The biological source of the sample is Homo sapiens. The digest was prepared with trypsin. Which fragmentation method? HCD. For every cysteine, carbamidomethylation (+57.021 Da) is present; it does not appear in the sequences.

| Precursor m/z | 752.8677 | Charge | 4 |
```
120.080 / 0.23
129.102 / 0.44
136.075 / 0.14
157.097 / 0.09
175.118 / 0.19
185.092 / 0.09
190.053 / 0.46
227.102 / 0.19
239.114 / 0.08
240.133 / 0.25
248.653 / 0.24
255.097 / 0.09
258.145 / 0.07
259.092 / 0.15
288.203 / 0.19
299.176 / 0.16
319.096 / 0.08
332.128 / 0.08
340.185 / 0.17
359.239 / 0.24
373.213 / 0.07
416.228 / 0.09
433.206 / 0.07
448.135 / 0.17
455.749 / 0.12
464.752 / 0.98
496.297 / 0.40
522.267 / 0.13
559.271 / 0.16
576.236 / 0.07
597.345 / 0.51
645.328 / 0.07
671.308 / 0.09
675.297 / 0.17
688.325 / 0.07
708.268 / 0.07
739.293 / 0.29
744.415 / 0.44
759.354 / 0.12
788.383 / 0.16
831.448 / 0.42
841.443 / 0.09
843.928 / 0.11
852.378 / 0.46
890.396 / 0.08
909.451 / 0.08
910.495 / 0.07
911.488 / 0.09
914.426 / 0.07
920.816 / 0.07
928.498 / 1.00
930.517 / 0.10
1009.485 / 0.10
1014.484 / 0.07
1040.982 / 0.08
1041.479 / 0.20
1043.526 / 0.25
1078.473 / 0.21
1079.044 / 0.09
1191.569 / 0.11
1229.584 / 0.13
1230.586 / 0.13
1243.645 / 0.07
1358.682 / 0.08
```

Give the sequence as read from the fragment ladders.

Precursor m/z 752.8677 at 4+ works out to 3007.442 Da neutral mass.

The y ions, taken from the C-terminus, build up from water plus a proton (19.018):
y1 175.118: +156.100 = R
y2 288.203: +113.085 = L/I
y3 359.239: +71.036 = A
y4 496.297: +137.058 = H
y5 597.345: +101.048 = T
y6 744.415: +147.070 = F
y7 831.448: +87.033 = S
y8 928.498: +97.050 = P
y9 1043.526: +115.028 = D
y11 1243.645: +200.119 = a gap, perhaps L/I + S, or T + V
y12 1358.682: +115.037 = D
MH+ exceeds the last y ion by 1649.77, corresponding to a stretch of undetermined residues

With a proton (1.007) as the starting point, the b ladder from the N-terminus reads:
b1 190.053: +189.046 = M(+15.99) with the terminal +42.01
b2 319.096: +129.043 = E
b3 448.135: +129.039 = E
b4 576.236: +128.101 = K
b5 739.293: +163.057 = Y
b6 852.378: +113.085 = L/I
b8 1078.473: +226.095 = a gap, perhaps E + P
b9 1191.569: +113.096 = L/I

From b 1191.569, y 1358.682 and the neutral mass: 459.21 = a stretch of undetermined residues

These singly charged ions give only part of the sequence: (ac)-M(ox)EEKYL[226.095 Da]L[459.21 Da]D[200.119 Da]DPSFTHALR. L = Leu or Ile.

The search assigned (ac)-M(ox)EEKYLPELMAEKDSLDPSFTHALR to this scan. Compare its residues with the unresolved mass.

226.095 Da is PE, whose residues add up to 226.095.
459.21 Da is MAEK, whose residues add up to 459.215.
200.119 Da is SL, whose residues add up to 200.116.
Peptide mass: 3007.431 Da (calculated).

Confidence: 99%
Fragment matches: 120.080 = Imm-F, 136.075 = Imm-Y, 157.097 = int PS-CO, 175.118 = y1, 185.092 = int PS, 190.053 = b1, 227.102 = int PE, 239.114 = int TH, 240.133 = int EK-H2O, 248.653 = y4 2+, 255.097 = b2-CH4SO, 258.145 = int EK, 259.092 = int EE, 288.203 = y2, 299.176 = y5 2+, 319.096 = b2, 332.128 = int MAE, 340.185 = int LPE, 359.239 = y3, 416.228 = y7 2+, 433.206 = int PSFT, 448.135 = b3, 455.749 = y8-H2O 2+, 464.752 = y8 2+, 496.297 = y4, 522.267 = y9 2+, 576.236 = b4, 597.345 = y5, 671.308 = int PELMAE, 675.297 = b5-CH4SO, 688.325 = b11-H2O 2+, 739.293 = b5, 744.415 = y6, 788.383 = b6-CH4SO, 831.448 = y7, 843.928 = y15 2+, 852.378 = b6, 909.451 = y16 2+, 910.495 = y8-H2O, 928.498 = y8, 1040.982 = b17 2+, 1041.479 = b17 2+ M+1, 1043.526 = y9, 1078.473 = b8, 1079.044 = y19 2+, 1191.569 = b9, 1243.645 = y11, 1358.682 = y12